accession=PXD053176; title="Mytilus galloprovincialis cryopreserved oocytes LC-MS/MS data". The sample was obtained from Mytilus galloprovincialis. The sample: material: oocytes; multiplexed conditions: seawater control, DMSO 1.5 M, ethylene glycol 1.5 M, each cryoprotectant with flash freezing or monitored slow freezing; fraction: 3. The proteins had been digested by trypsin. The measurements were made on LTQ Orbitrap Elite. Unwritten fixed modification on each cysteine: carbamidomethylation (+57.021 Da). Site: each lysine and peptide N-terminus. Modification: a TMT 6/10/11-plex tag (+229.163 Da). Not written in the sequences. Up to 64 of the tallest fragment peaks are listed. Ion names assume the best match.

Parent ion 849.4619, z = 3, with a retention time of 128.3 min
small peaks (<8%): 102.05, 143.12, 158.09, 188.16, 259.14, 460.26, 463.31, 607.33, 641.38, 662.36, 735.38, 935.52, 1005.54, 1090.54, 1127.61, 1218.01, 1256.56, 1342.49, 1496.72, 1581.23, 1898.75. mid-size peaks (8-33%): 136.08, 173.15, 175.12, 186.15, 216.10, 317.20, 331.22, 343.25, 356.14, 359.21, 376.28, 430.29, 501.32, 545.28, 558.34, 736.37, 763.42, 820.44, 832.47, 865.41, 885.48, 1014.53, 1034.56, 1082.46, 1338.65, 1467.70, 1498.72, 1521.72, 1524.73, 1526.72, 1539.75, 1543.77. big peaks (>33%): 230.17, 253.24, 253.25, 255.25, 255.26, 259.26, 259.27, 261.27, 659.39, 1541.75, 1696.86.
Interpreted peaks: y1 376.28 | y4 662.36 | y6 820.44 | y8 1034.56 | b3 558.34 | b4 659.39 | b6 885.48 | b7 1014.53 | b8 1127.61 | b4-H2O 641.38 | Imm-E 102.05 | whole tag 230.17
Candidate peptides:
  QVTTPEEISQVATISANGDK 0.90
Molecular formula: C103[13C]8H186N26[15N]2O39
Monoisotopic mass: 2545.3641 Da
Error: -0.1 ppm
Bond coverage: 9 of 19
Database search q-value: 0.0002
From protein: Chaperonin GroEL (MGAL_10B065034, A0A8B6GSX9)
Location: 159-178
Another precursor seems to contribute: ETFEECGILLTR, charge 2, m/z 848.94; its peaks: y1 175.12 | b2 460.26 | b3 607.33 | b4 736.37 | y7 832.47 | b5 865.41 | b7 1082.46